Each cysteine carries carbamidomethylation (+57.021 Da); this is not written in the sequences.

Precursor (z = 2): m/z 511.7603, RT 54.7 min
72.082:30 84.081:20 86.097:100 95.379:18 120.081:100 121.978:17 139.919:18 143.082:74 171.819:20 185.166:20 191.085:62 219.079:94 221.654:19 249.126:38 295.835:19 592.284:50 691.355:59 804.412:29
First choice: SMIVCLSGR
Posterior probability: 0.90
Precursor mass error: +1.1 ppm
Explained intensity: 50%
Protein match: Tryptophan synthase beta chain (trpB, Q97P32)
Precursor neutral mass: 1021.506 Da
Order not shown by the fragments: S1-M2, C5-R9
Explained peaks: 72.082 is imm V; 86.097 is imm L/I; 191.085 is a2; 219.079 is b2; 592.284 is y5; 691.355 is y6

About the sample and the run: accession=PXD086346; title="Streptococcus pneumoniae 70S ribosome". Source organism: Streptococcus pneumoniae TIGR4. Conditions of this sample: strain: TIGR4; material: purified 70S ribosome; extract: in-gel trypsin digest, three gel slices. Digestion enzyme: trypsin. The data come from Q Exactive HF.